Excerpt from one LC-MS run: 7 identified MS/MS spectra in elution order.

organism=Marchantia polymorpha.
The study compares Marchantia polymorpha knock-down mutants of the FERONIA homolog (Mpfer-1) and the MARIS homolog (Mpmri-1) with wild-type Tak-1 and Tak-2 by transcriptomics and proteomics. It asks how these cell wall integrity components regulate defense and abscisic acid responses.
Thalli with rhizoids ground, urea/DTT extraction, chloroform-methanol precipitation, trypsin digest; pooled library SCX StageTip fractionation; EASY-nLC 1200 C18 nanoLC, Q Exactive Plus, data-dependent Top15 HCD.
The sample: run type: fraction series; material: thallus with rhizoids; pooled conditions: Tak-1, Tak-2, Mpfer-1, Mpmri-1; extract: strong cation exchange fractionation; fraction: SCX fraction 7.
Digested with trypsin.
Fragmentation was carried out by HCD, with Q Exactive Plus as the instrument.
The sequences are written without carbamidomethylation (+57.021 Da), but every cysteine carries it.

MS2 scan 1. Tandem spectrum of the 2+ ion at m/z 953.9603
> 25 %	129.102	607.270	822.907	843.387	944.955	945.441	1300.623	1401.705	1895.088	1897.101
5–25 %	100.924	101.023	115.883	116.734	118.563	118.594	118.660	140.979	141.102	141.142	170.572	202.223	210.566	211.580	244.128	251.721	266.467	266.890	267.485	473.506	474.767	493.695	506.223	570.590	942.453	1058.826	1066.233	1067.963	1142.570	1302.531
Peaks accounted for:
* 843.39 = y8
* 942.45 = y9
* 1142.57 = y11
* 1300.62 = y13
* 1401.71 = y14
* 822.91 = y16 2+
* 506.22 = b4
* 607.27 = b5
* 129.10 = y1-H2O
* 944.96 = prec-H2O 2+
* 945.44 = prec-NH3 2+
Best match: FDDKTGTSIVNGAHETSK (high, 90%)
Protein: W2 domain-containing protein (AXG93_685s1060, A0A176WF14) | Residues: 207-224 | Species: Marchantia polymorpha | Precursor neutral mass: 1905.906 Da

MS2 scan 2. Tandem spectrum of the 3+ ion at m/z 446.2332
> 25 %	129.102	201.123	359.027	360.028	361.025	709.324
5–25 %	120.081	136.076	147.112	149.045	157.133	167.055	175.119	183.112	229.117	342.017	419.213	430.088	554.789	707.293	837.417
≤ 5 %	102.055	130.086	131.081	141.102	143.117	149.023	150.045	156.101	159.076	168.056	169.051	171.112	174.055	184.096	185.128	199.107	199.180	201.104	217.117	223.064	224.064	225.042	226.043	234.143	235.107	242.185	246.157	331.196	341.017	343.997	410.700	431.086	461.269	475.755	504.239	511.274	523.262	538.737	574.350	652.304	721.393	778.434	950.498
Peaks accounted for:
* 175.12 = y1
* 523.26 = y4
* 652.30 = y5
* 709.32 = y6
* 837.42 = y7
* 419.21 = y7 2+
* 950.50 = y8
* 475.76 = y8 2+
* 511.27 = y9 2+
* 554.79 = y10 2+
* 229.12 = b2
* 410.70 = y7-NH3 2+
* 201.12 = a2
* 102.06 = imm(E)
* 136.08 = imm(Y)
Best match: DLSAIKGEGQYR (very high, 99%)
Protein: Zeaxanthin epoxidase, chloroplastic (AXG93_2381s1240, A0A176VND1) | Residues: 151-162 | Species: Marchantia polymorpha | Precursor neutral mass: 1335.678 Da

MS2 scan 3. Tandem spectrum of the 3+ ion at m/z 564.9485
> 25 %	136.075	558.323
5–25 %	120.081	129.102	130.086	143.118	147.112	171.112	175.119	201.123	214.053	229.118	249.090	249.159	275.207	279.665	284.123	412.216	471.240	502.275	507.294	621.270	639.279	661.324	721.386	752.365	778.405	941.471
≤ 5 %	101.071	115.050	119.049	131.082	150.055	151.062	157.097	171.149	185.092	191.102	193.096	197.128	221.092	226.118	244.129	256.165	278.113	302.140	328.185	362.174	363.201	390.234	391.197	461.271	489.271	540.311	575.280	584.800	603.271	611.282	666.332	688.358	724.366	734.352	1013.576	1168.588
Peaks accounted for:
* 147.11 = y1
* 275.21 = y2
* 390.23 = y3
* 461.27 = y4
* 558.32 = y5
* 279.67 = y5 2+
* 721.39 = y6
* 778.41 = y7
* 941.47 = y8
* 471.24 = y8 2+
* 1168.59 = y11
* 584.80 = y11 2+
* 666.33 = y12 2+
* 249.09 = b2
* 362.17 = b3
* 639.28 = b6
* 752.37 = b7
* 129.10 = y1-H2O
* 130.09 = y1-NH3
* 540.31 = y5-H2O
* 185.09 = b2-CH4SO
* 575.28 = b6-CH4SO
* 621.27 = b6-H2O
* 734.35 = b7-H2O
* 221.09 = a2
* 611.28 = a6
* 724.37 = a7
* 115.05 = int. GG
* 143.12 = int. GI-CO
* 171.11 = int. GI
* 244.13 = int. DK
* 278.11 = int. YGG
* 284.12 = int. PAD
* 391.20 = int. LYGG
* 412.22 = int. PADK
* 136.08 = imm(Y)
Best match: TM[+15.9949]LYGGIYGYPADKK (very high, 99%)
Protein: fructose-bisphosphatase (AXG93_2015s1180, A0A176W444) | Residues: 353-367 | Species: Marchantia polymorpha | Precursor neutral mass: 1691.824 Da

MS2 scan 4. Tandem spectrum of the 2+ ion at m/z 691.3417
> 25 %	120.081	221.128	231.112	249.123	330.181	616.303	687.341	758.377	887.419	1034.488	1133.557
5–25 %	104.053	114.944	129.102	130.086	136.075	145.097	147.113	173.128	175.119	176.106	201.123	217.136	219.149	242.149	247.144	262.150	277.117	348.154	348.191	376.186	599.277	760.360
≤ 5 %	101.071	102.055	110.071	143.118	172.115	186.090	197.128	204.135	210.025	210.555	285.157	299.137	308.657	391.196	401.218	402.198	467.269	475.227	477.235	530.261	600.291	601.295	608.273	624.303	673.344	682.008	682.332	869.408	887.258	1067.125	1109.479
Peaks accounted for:
* 175.12 = y1
* 262.15 = y2
* 391.20 = y3
* 616.30 = y5
* 687.34 = y6
* 758.38 = y7
* 887.42 = y8
* 1034.49 = y9
* 1133.56 = y10
* 249.12 = b2
* 348.19 = b3
* 624.30 = b5
* 599.28 = y5-NH3
* 869.41 = y8-H2O
* 231.11 = b2-H2O
* 330.18 = b3-H2O
* 221.13 = a2
* 682.33 = prec-H2O 2+
* 173.13 = int. TV-CO
* 201.12 = int. TV
* 219.15 = int. VF-CO
* 247.14 = int. VF
* 277.12 = int. FE
* 348.15 = int. FEA
* 376.19 = int. VFE
* 477.24 = int. TVFE
* 101.07 = imm(Q)
* 102.06 = imm(E)
* 120.08 = imm(F)
Best match: FTVFEAAPQESR (very high, 99%)
Protein: Serine/threonine-protein phosphatase (AXG93_3102s1580, A0A176W9T3) | Residues: 229-240 | Species: Marchantia polymorpha | Precursor neutral mass: 1380.669 Da

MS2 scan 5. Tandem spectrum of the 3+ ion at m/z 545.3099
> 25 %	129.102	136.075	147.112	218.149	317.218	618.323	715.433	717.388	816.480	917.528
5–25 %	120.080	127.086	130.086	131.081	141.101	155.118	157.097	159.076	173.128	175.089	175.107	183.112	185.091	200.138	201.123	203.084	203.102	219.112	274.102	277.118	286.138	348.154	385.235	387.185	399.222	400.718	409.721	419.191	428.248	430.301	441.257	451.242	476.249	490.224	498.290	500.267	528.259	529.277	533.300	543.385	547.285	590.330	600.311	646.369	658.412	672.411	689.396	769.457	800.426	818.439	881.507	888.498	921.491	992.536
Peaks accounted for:
* 147.11 = y1
* 218.15 = y2
* 317.22 = y3
* 430.30 = y4
* 543.39 = y5
* 658.41 = y6
* 715.43 = y7
* 816.48 = y8
* 917.53 = y9
* 200.14 = b2
* 476.25 = b4
* 547.29 = b5
* 618.32 = b6
* 717.39 = b7
* 818.44 = b8
* 409.72 = b8 2+
* 129.10 = y1-H2O
* 130.09 = y1-NH3
* 201.12 = y2-NH3
* 183.11 = b2-NH3
* 529.28 = b5-H2O
* 600.31 = b6-H2O
* 800.43 = b8-H2O
* 400.72 = b8-H2O 2+
* 451.24 = b9-H2O 2+
* 590.33 = a6
* 689.40 = a7
* 131.08 = int. TG-CO
* 159.08 = int. TG
* 175.11 = int. TT-CO
* 185.09 = int. TT-H2O
* 203.10 = int. TT
* 219.11 = int. AF
* 274.10 = int. TGD
* 277.12 = int. FE
* 286.14 = int. GDL
* 348.15 = int. AFE
* 387.19 = int. TGDL
* 399.22 = int. GDLI
* 419.19 = int. AFEA
* 120.08 = imm(F)
Best match: KAFEAAVTTGDLIVAK (very high, 99%)
Precursor neutral mass: 1632.908 Da

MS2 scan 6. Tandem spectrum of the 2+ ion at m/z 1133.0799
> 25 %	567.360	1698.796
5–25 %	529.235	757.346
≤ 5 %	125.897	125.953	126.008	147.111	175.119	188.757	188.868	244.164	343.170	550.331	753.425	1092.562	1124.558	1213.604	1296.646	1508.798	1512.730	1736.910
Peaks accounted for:
* 175.12 = y1
* 567.36 = y5
* 753.43 = y7
* 1296.65 = y12
* 1508.80 = y14
* 1736.91 = y16
* 343.17 = b3
* 529.24 = b5
* 757.35 = b7
* 1512.73 = b14
* 1698.80 = b16
* 550.33 = y5-NH3
* 1124.56 = prec-NH3 2+
Best match: ARDADLDLVMISPDADPPVVR (high, 90%)
Protein: Translation initiation factor IF-3 (AXG93_3857s1270, A0A176W3B0) | Residues: 144-164 | Species: Marchantia polymorpha | Precursor neutral mass: 2264.145 Da

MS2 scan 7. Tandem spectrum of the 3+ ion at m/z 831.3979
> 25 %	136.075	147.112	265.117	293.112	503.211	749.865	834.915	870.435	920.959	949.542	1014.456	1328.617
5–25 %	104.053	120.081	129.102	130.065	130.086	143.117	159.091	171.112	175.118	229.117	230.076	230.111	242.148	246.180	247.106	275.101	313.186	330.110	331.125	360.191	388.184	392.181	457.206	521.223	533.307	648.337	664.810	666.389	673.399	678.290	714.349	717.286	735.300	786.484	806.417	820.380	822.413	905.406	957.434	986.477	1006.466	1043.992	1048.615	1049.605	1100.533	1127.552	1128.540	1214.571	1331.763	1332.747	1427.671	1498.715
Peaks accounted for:
* 147.11 = y1
* 246.18 = y2
* 533.31 = y4
* 648.34 = y5
* 820.38 = y7
* 957.43 = y8
* 1014.46 = y9
* 1127.55 = y10
* 1214.57 = y11
* 1328.62 = y12
* 664.81 = y12 2+
* 1427.67 = y13
* 714.35 = y13 2+
* 1498.72 = y14
* 749.87 = y14 2+
* 806.42 = y15 2+
* 834.92 = y16 2+
* 870.44 = y17 2+
* 920.96 = y18 2+
* 986.48 = y19 2+
* 1043.99 = y20 2+
* 1100.53 = y21 2+
* 293.11 = b2
* 521.22 = b4
* 129.10 = y1-H2O
* 130.09 = y1-NH3
* 275.10 = b2-H2O
* 388.18 = b3-H2O
* 503.21 = b4-H2O
* 735.30 = b6-H2O
* 265.12 = a2
* 143.12 = int. GI-CO
* 171.11 = int. GI
* 229.12 = int. LD
* 230.11 = int. TAG
* 242.15 = int. AGI
* 313.19 = int. AGIA
* 392.18 = int. YLD
* 104.05 = imm(M)
* 136.08 = imm(Y)
* 159.09 = imm(W)
Best match: EYLDMTAGIAVNSLGHGDDTWVK (very high, 99%)
Protein: Uncharacterized protein (AXG93_1962s1670, A0A176WDP0) | Residues: 121-143 | Species: Marchantia polymorpha | Precursor neutral mass: 2491.172 Da